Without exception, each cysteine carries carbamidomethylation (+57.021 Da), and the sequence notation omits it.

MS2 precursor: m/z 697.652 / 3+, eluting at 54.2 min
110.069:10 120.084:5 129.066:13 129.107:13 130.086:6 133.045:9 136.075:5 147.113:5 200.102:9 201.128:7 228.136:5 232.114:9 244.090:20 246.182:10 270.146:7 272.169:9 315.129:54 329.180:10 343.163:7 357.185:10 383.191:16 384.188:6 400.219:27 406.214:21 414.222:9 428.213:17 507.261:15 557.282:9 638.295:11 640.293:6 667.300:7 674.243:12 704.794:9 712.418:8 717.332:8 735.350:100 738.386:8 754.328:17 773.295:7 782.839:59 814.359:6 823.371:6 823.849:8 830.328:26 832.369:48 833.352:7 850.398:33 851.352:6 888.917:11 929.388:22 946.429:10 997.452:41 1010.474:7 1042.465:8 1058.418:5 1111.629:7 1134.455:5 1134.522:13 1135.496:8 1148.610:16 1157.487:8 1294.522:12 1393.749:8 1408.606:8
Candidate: AGADIVGVNCHFDPMTCVK
Assignment confidence: 0.99
Molecular formula: C88H139N25O28S3
Monoisotopic mass: 2089.9384 Da
Intensity explained: 62%
Observed mass: 2089.934 Da
Stretches of unproven order: F12-D13
Labelled peaks: y6 735.350, y13++ 782.839, b4 315.129, y14++ 832.369, y8 997.452, a5 400.219, y3 406.214, b5 428.213, y12++ 754.328, y4 507.261, b2 129.066, y9 1134.522, y10 1294.522, y15++ 888.917, y5 638.295, immonium H 110.069, y16++ 946.429, y2 246.182, immonium C(cam) 133.045, y11++ 704.794, b3 200.102, y6-H2O 717.332, y14-NH3++ 823.849, y11 1408.606, y7-NH3 833.352, y18++ 1010.474, y1-NH3 130.086, y14-H2O++ 823.371, immonium F 120.084, y1 147.113

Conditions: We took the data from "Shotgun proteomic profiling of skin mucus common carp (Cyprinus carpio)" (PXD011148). The sample under study is from Cyprinus carpio. Experimental condition: material: skin mucus; treatment: non-exposed control; group: non-exposed control. Proteolytic enzyme: trypsin. Data were collected on TripleTOF 5600.